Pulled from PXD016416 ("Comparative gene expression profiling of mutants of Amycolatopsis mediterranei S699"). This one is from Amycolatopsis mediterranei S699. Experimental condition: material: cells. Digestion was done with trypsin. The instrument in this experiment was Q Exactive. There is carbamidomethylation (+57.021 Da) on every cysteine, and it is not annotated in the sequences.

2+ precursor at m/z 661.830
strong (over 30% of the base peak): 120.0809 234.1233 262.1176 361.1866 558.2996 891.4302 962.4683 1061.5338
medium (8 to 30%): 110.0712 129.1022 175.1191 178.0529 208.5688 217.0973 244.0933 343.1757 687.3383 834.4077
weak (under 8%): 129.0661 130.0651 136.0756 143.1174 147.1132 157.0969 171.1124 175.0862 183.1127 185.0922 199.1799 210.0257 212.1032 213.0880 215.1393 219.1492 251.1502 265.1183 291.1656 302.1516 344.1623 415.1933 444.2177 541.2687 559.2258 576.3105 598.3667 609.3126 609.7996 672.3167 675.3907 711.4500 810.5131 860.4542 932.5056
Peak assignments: {"y9": 962.4683, "a2": 234.1233, "y8": 891.4302, "b2": 262.1176, "b3": 361.1866, "y5": 558.2996, "immonium F": 120.0809, "y10": 1061.5338, "y1": 175.1191, "y6": 687.3383, "y7": 834.4077, "b3-18": 343.1757, "b3-17": 344.1623, "y5-17": 541.2687, "y4-17": 444.2177, "internal VA": 171.1124, "internal AG": 129.0661, "internal VA-28": 143.1174, "b4-17": 415.1933, "internal PN": 212.1032}
Sequence: NFVAGFEPNTAR
Confidence in the match: 99%
Formula: C59H87N17O18 | Intensity explained: 76%